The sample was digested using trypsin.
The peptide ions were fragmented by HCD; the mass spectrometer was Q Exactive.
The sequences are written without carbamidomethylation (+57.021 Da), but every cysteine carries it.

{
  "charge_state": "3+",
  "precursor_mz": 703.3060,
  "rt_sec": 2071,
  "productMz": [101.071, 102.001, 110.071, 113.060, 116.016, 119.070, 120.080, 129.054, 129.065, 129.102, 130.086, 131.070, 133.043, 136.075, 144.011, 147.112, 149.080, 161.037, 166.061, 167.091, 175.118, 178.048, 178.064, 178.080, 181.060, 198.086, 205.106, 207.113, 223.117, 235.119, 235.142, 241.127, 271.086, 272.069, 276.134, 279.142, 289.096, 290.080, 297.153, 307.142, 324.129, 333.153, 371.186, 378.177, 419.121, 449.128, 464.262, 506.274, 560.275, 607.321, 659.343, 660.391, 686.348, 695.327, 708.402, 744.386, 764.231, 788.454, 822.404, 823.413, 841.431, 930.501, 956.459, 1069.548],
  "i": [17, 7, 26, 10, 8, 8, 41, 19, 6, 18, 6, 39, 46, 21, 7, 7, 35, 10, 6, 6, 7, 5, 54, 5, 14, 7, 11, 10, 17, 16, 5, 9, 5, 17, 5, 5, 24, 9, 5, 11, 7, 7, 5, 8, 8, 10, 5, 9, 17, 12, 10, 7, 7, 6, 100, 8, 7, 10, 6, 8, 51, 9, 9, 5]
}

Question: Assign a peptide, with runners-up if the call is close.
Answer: CQCEEGFQLDPHTKACK (almost certain)

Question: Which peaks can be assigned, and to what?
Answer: immonium Q at 101.071 | immonium H at 110.071 | immonium F at 120.080 | y1-18 at 129.102 | y1-17 at 130.086 | a1 at 133.043 | y1 at 147.112 | b2-18 at 271.086 | b2-17 at 272.069 | b2 at 289.096 | y2 at 307.142 | int(GFQ) at 333.153 | y3 at 378.177 | int(CEE) at 419.121 | b3 at 449.128 | int(PHTK) at 464.262 | y4 at 506.274 | y5 at 607.321 | int(PHTKAC) at 695.327 | y6 at 744.386 | b6 at 764.231 | y7 at 841.431 | y8 at 956.459 | y9 at 1069.548

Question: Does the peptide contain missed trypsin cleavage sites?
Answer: Number missed: 1, directly after K14.

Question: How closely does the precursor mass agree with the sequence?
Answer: Since the calculated m/z is 703.3047, the error works out to +1.9 ppm.

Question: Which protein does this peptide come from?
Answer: Low-density lipoprotein receptor (LDLR, P01130), residues 377 to 393.

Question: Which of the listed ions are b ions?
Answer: b2, b3 and b6.